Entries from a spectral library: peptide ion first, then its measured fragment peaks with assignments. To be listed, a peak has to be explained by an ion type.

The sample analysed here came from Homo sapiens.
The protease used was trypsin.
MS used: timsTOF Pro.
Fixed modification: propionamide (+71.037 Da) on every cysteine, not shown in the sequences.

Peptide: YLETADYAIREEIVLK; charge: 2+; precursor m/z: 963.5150
359.266 4% <y3>,
507.245 2% <b4>,
693.302 4% <b6>,
760.918 2% <y13^2>,
833.919 1% <b14^2>,
881.978 1% <y15^2>,
886.532 1% <y7>,
1233.718 2% <y10>,
1454.673 4% <b12>,
1567.759 3% <b13>,
1666.829 1% <b14>,
1926.019 100% <p>
Match probability: 99%

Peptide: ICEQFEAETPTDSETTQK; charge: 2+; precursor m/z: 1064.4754
358.206 2% <y3-18>,
405.178 3% <int. EQF>,
417.174 2% <b3>,
433.158 2% <int. TDSE>,
477.268 4% <y4>,
579.221 4% <int. CEQF>,
606.314 3% <y5>,
692.307 11% <b5>,
693.340 4% <y6>,
821.349 12% <b6>,
892.389 12% <b7>,
993.435 2% <a8>,
1006.466 23% <y9>,
1021.426 13% <b8>,
1055.483 3% <p-18^2>,
1104.472 4% <b9-18>,
1107.507 17% <y10>,
1122.471 12% <b9>,
1236.556 6% <y11>,
1237.561 8% <y11+i>,
1307.602 3% <y12>,
1308.597 3% <y12+i>,
1583.714 6% <y14>,
2127.937 100% <p>
Match probability: 99%

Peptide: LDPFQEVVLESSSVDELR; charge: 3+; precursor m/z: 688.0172
288.203 10% <y2>,
328.186 9% <int. EVV>,
373.191 25% <int. PFQ>,
417.246 8% <y3>,
502.227 11% <int. PFQE>,
532.278 46% <y4>,
601.302 79% <b5>,
631.343 63% <y5>,
700.365 65% <y6-18>,
718.378 81% <y6>,
730.345 18% <b6>,
805.405 72% <y7>,
829.412 69% <b7>,
874.435 11% <y8-18>,
892.438 100% <y8>,
928.477 70% <b8>,
1021.481 43% <y9>,
1041.555 10% <b9>,
1134.558 21% <y10>
Match probability: 99%

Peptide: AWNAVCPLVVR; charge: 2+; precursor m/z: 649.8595
258.124 12% <b2>,
301.130 6% <int. WN>,
372.168 25% <b3>,
443.204 19% <b4>,
583.391 49% <y5>,
740.405 6% <y6-17>,
757.435 100% <y6>,
856.505 71% <y7>,
927.545 40% <y8>,
1041.579 67% <y9>
Match probability: 99%